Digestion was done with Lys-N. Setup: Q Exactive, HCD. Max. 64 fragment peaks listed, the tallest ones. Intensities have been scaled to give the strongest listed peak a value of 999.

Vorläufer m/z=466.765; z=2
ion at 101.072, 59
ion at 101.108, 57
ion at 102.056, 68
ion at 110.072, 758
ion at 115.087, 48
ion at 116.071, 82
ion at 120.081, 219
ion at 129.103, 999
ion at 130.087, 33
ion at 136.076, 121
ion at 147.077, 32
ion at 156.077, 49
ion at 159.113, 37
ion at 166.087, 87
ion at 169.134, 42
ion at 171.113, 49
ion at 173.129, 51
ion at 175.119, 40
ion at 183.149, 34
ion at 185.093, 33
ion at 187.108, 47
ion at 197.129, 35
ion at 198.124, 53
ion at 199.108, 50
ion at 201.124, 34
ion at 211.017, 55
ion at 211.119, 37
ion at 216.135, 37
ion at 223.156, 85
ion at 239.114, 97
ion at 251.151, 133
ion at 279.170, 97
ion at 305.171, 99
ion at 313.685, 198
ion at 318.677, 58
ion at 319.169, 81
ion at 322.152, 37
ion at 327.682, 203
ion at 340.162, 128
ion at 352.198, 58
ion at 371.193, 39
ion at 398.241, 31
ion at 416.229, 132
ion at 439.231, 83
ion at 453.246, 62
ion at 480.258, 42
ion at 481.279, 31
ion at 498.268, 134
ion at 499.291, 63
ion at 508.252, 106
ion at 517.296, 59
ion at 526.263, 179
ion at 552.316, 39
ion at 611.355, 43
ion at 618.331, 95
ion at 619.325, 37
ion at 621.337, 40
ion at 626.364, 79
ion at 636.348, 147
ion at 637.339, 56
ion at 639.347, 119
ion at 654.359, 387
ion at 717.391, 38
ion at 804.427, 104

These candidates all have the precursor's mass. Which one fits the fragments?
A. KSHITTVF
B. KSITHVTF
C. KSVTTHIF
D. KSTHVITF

C

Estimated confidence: 0.99
Annotation: 101.108 a1; 110.072 immonium H; 120.081 immonium F; 159.113 internal-SV-CO; 166.087 y1; 173.129 internal-VT-CO; 187.108 internal-SV; 198.124 b2-H2O; 199.108 b2-NH3; 201.124 internal-VT; 211.119 internal-TH-CO; 216.135 b2; 223.156 internal-HI-CO; 239.114 internal-TH; 251.151 internal-HI; 279.170 y2; 318.677 b6-H2O++; 319.169 b6-NH3++; 322.152 internal-TTH-H2O; 327.682 b6++; 340.162 internal-TTH; 352.198 internal-THI; 398.241 b4-H2O; 416.229 y3; 439.231 internal-VTTH; 453.246 internal-TTHI; 499.291 b5-H2O; 517.296 b5; 618.331 y5; 626.364 a6; 636.348 b6-H2O; 654.359 b6; 717.391 y6; 804.427 y7